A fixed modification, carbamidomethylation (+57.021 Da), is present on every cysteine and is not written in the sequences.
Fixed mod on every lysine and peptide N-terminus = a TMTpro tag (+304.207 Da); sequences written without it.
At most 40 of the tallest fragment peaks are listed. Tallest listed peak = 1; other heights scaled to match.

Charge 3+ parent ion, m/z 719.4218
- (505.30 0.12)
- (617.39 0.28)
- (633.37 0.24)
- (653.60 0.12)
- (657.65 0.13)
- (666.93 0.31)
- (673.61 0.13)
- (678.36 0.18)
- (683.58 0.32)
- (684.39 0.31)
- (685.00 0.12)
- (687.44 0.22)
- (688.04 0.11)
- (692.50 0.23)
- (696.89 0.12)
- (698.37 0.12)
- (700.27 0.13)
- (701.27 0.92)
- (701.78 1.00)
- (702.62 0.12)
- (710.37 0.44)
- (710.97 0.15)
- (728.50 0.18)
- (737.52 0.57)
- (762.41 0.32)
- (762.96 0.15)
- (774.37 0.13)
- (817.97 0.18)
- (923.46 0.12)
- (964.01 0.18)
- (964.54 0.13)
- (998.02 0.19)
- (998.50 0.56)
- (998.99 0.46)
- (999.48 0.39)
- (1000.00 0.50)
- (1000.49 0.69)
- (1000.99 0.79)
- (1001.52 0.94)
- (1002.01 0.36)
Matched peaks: 737.52 (y4); 923.46 (y6); 678.36 (y7++); 762.41 (y9++); 505.30 (b2); 633.37 (b3); 617.39 (b6++); 710.37 (b8++); 774.37 (b9++)
Best hit: AEQPAKGEQSAK (almost certain)
Molecular formula: C75[13C]21H161N19[15N]6O29; Calculated monoisotopic mass: 2155.2419 Da; Intensity explained: 19%; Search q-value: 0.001; Species: Streptomyces formicae; Order taken from the database: A1-E2, P4-A5, G7-E8, S10-K12

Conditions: Origin (species): Streptomyces formicae. Conditions of this sample: material: whole-cell biomass; medium: SFM agar; time: 5 days growth. Enzyme used for proteolysis: trypsin. Peptides were fragmented with CID and the spectra were recorded on Orbitrap Eclipse. Fragments were measured at unit resolution, so match them within 0.5 m/z.